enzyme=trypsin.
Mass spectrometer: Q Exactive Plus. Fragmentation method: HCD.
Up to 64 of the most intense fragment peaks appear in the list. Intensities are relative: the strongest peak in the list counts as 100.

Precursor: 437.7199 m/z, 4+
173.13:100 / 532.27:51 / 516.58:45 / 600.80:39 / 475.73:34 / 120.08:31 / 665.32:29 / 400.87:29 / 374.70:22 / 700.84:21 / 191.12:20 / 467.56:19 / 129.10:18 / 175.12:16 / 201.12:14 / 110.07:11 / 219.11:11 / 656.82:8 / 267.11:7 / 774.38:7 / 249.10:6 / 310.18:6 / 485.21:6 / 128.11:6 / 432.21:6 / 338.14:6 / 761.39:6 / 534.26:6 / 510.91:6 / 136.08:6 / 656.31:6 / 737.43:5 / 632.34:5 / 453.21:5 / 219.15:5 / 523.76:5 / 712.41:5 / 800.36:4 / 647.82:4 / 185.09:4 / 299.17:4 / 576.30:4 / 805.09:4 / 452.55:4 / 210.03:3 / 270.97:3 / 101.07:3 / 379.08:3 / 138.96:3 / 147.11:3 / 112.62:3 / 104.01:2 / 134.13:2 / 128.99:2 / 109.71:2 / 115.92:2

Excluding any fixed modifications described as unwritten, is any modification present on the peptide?
Modified: yes (carbamidomethylation on C11).

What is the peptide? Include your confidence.
TVFAEHISDEC(cam)KRR (near certain, 99%)

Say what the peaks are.
imm H = 110.07; imm F = 120.08; a2 = 173.13; y1 = 175.12; int FA-CO = 191.12; b2 = 201.12; int FA = 219.11; int EH-H2O = 249.10; int EH = 267.11; y4^2+ = 310.18; int AEH = 338.14; y5^2+ = 374.70; y9^3+ = 400.87; y6^2+ = 432.21; int HISD = 453.21; y11^3+ = 467.56; y7^2+ = 475.73; int FAEH = 485.21; y12^3+ = 516.58; y8-NH3^2+ = 523.76; y8^2+ = 532.27; y9^2+ = 600.80; y10-H2O^2+ = 656.31; y10-H2O^2+ iso1 = 656.82; y10^2+ = 665.32; y11^2+ = 700.84

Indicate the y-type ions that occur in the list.
y1, y4, y5, y6, y7, y8, y9, y10, y11 and y12.

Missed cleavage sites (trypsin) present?
2 (after K12 and R13).

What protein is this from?
Large ribosomal subunit protein uL3 (RPL3, P39023), residues 104 to 117.

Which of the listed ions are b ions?
b2.